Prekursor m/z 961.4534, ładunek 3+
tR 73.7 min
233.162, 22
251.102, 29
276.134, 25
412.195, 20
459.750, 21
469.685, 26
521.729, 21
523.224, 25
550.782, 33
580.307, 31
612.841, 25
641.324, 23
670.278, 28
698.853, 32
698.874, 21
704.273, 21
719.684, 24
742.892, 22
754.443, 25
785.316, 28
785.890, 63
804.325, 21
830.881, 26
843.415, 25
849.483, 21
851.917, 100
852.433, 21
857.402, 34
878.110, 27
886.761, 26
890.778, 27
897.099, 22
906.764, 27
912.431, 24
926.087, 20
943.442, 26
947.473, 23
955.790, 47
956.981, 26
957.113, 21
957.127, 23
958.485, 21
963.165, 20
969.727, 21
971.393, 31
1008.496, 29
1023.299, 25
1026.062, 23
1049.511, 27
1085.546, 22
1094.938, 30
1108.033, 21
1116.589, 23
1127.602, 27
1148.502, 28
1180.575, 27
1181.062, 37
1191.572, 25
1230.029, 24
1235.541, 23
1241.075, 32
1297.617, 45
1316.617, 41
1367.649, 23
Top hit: EHSLIKPYQGVGSSSMPLWDFQGSTM
Confidence: 80%
Fragment matches: 251.102 = y2; 523.224 = y5; 580.307 = b5; 670.278 = y6; 698.874 = b13++; 785.316 = y7; 785.890 = b15++; 947.473 = b18-H2O++; 955.790 = parent-NH3+++; 971.393 = y8; 1049.511 = b19++; 1180.575 = b21++; 1316.617 = b24++

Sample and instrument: The sample material stems from Homo sapiens. Conditions of this sample: material: esophagogastric junction tissue. Proteins were cut into peptides with trypsin. Run on autoflex.